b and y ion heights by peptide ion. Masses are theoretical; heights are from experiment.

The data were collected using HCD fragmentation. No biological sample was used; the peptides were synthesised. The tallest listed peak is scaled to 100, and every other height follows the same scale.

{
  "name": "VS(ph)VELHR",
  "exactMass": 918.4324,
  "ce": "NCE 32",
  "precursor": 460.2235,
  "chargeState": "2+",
  "ions": [[175.119,48,"y1"],[267.074,5,"b2"],[277.656,12,"y4(2+)"],[312.178,35,"y2"],[327.190,4,"y5(2+)"],[410.689,1,"y6(2+)"],[425.262,76,"y3"],[554.305,100,"y4"],[653.373,24,"y5"],[820.371,5,"y6"]]
}

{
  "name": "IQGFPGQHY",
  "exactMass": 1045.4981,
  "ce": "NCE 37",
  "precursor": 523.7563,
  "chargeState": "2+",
  "ions": [[182.081,3,"y1"],[242.150,26,"b2"],[299.171,22,"b3"],[301.140,20,"y5(2+)"],[319.140,73,"y2"],[504.220,15,"y4"],[601.273,100,"y5"],[748.341,7,"y6"],[805.363,15,"y7"]]
}

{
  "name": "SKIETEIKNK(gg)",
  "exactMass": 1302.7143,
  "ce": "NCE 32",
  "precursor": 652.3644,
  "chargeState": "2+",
  "ions": [[216.134,80,"b2"],[261.156,17,"y1"],[329.218,35,"b3"],[458.261,10,"b4"],[503.294,29,"y3"],[544.801,6,"y8(2+)"],[608.848,10,"y9(2+)"],[616.378,22,"y4"],[688.351,7,"b6"],[745.420,17,"y5"],[801.435,7,"b7"],[846.468,50,"y6"],[975.511,93,"y7"],[1043.573,9,"b9"],[1088.595,100,"y8"]]
}

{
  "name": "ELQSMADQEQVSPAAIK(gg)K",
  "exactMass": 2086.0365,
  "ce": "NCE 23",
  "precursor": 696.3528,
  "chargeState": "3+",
  "ions": [[147.113,5,"y1"],[243.134,11,"b2"],[371.193,9,"b3"],[371.235,28,"y6(2+)"],[389.251,11,"y2"],[414.751,23,"y7(2+)"],[458.225,4,"b4"],[464.285,2,"y8(2+)"],[502.335,5,"y3"],[528.314,2,"y9(2+)"],[573.372,6,"y4"],[589.265,5,"b5"],[592.835,3,"y10(2+)"],[644.409,5,"y5"],[656.865,6,"y11(2+)"],[660.302,9,"b6"],[714.378,28,"y12(2+)"],[741.462,69,"y6"],[749.897,72,"y13(2+)"],[775.329,3,"b7"],[815.417,34,"y14(2+)"],[828.494,70,"y7"],[858.933,100,"y15(2+)"],[903.388,5,"b8"],[922.962,35,"y16(2+)"],[927.562,22,"y8"],[1032.430,5,"b9"],[1055.621,8,"y9"],[1160.489,10,"b10"],[1184.663,4,"y10"],[1259.557,3,"b11"],[1346.589,2,"b12"]]
}

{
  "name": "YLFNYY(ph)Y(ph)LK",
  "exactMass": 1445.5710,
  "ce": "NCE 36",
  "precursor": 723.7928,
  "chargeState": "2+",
  "ions": [[147.113,60,"y1"],[260.197,18,"y2"],[277.155,88,"b2"],[503.227,75,"y3"],[746.256,100,"y4"],[909.320,95,"y5"],[1023.362,62,"y6"],[1170.431,76,"y7"]]
}